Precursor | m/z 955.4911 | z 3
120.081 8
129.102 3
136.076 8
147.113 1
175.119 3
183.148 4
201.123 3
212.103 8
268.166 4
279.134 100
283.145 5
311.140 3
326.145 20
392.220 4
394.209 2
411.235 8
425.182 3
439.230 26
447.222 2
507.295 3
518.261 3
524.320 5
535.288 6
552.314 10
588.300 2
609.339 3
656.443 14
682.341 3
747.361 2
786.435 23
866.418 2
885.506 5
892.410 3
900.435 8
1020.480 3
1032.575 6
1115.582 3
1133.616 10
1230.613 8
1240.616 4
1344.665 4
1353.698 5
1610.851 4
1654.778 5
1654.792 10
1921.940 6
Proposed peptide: YFNPIGAHPSGVIGEDPLGIPNNLLPY
Reliability: very likely
Elemental formula: C134H198N32O38
Precursor error: -1.0 ppm
Matched intensity: 63%
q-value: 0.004
Measured neutral mass: 2863.451 Da
Peptide ends: one end was not made by the enzyme
Stretches of unproven order: Y1-F2, P4-I5, G6-H8, P9-V12, G14-D16, P17-G19, I20-L24, P26-Y27
What each peak is: 120.081 = imm(F), 136.076 = imm(Y), 212.103 = internal NP, 268.166 = internal PIG, 279.134 = y2, 283.145 = a2, 311.140 = b2, 326.145 = internal PNN, 392.220 = y3, 425.182 = b3, 439.230 = internal IPNN, 552.314 = internal PNNLL, 900.435 = b8, 1115.582 = y22++, 1240.616 = b12, 1353.698 = b13, 1654.792 = b16, 1921.940 = b19

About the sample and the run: Protease: trypsin.